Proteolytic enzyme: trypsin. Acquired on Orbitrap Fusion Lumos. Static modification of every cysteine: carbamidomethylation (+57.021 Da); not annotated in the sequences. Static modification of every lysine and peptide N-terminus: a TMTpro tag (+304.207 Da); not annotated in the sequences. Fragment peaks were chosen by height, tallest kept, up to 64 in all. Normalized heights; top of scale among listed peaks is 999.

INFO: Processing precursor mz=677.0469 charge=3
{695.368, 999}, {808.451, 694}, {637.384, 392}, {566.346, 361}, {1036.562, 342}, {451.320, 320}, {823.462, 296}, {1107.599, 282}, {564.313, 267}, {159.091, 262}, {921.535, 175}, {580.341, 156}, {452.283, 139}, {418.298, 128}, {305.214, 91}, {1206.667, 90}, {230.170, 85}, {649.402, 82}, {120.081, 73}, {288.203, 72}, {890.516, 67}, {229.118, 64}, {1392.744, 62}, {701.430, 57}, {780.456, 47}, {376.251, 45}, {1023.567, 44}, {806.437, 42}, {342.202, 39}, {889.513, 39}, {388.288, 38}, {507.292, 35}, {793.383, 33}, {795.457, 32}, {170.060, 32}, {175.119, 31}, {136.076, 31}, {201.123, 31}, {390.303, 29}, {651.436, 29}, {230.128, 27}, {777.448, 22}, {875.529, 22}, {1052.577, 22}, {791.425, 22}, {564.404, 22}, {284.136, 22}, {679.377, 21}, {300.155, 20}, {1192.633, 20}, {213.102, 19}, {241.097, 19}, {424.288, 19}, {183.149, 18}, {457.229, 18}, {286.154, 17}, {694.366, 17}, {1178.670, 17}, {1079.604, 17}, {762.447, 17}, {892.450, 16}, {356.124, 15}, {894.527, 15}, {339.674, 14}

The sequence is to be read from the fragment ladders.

Precursor m/z = 677.0469, charge = 3+, neutral mass = 2028.119 Da.

In the y series, reading runs from the C-terminus and begins at water plus a proton (19.018):
y1 451.320: +432.302 = K(+304.21)
y2 566.346: +115.026 = D
y3 637.384: +71.038 = A
y4 823.462: +186.078 = W
Last y -> MH+ (whole peptide): 1205.66 = a gap of unknown composition

b ladder, starting at 1.007 for a proton, read from the N-terminus:
b1 452.283: +451.276 = F with the terminal +304.21
b2 580.341: +128.058 = Q
b3 695.368: +115.027 = D
b4 808.451: +113.083 = L/I
b5 921.535: +113.084 = L/I
b6 1036.562: +115.027 = D
b7 1107.599: +71.037 = A
b8 1206.667: +99.068 = V
b9 1392.744: +186.077 = W
Mass difference, last b ion to MH+ minus H2O: 618.37 = a gap consistent with K(+304.21) + W

FQDLLDAVWADK is the matched peptide, and its calculated mass is 2028.118 Da. The mass differences alone cannot distinguish L from I.

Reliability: 99%
Fragment ions: y1 451.320; y2 566.346; y3 637.384; y4 823.462; b1 452.283; b2 580.341; b3 695.368; b4 808.451; b5 921.535; b6 1036.562; b7 1107.599; b8 1206.667; b9 1392.744; y4-NH3 806.437; b4-NH3 791.425; a1 424.288; a4 780.456; a7 1079.604; a8 1178.670; int DL-CO 201.123; int DL 229.118; int VW 286.154; int LDA 300.155; int DLL 342.202; int DLLD 457.229; Imm-F 120.081; Imm-W 159.091; intact tag 305.214